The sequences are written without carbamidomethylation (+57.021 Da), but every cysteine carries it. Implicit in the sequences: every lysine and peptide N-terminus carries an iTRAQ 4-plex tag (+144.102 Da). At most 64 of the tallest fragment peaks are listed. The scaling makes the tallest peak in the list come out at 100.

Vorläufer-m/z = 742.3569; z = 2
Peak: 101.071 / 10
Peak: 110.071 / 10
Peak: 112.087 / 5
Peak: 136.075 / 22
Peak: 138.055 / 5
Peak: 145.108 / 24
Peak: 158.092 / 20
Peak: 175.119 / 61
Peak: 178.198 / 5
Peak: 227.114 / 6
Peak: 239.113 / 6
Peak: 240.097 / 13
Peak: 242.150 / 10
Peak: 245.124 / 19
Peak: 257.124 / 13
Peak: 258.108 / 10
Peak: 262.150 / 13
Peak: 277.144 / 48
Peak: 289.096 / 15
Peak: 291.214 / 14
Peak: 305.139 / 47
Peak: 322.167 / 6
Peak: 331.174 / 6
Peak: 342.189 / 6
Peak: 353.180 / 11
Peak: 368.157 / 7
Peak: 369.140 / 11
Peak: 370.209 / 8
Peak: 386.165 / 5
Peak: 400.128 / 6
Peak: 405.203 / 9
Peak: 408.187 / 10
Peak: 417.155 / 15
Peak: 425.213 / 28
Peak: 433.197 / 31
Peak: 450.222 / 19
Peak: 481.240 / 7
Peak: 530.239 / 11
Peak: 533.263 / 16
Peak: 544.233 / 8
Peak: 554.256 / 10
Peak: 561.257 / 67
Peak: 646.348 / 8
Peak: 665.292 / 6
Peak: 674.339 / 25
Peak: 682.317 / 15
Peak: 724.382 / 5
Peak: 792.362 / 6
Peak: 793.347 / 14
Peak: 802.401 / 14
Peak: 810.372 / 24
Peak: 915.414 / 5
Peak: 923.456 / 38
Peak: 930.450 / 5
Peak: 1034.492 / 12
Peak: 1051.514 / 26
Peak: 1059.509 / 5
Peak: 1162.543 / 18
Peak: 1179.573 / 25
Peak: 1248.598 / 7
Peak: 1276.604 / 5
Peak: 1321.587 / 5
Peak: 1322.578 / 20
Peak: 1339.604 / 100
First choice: CQQLQQEYSR
Certainty: very high, 99%
Other possibilities: -
Modified residues: only the fixed ones
Elemental formula: C58[13C]3H98N19[15N]O21S
Mass error: -1.0 ppm
Matched intensity: 71%
Cleavages seen: 9 of 9
Organism: Mus musculus
Order taken from the database: none
Interpreted peaks:
m/z 101.07: immonium Q
m/z 112.09: immonium R-NH3
m/z 136.08: immonium Y
m/z 145.11: intact tag
m/z 158.09: y1-NH3+
m/z 175.12: y1+
m/z 240.10: internal QE-H2O
m/z 242.15: internal QL
m/z 245.12: y2-NH3+
m/z 257.12: internal QQ
m/z 258.11: internal QE
m/z 262.15: y2+
m/z 277.14: a1+
m/z 305.14: b1+
m/z 368.16: internal QQE-H2O
m/z 370.21: internal QQL
m/z 386.17: internal QQE
m/z 405.20: a2+
m/z 408.19: y3-NH3+
m/z 425.21: y3+
m/z 433.20: b2+
m/z 533.26: a3+
m/z 544.23: b3-NH3+
m/z 554.26: y4+
m/z 561.26: b3+
m/z 646.35: a4+
m/z 665.29: y5-NH3+
m/z 674.34: b4+
m/z 682.32: y5+
m/z 792.36: y6-H2O+
m/z 793.35: y6-NH3+
m/z 802.40: b5+
m/z 810.37: y6+
m/z 923.46: y7+
m/z 930.45: b6+
m/z 1034.49: y8-NH3+
m/z 1051.51: y8+
m/z 1162.54: y9-NH3+
m/z 1179.57: y9+

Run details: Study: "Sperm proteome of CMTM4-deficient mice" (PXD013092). Organism: Mus musculus. Experimental condition: material: sperm; itraq mix: Cmtm4 knockout and wild type. Proteolytic enzyme: trypsin. Run on Q Exactive.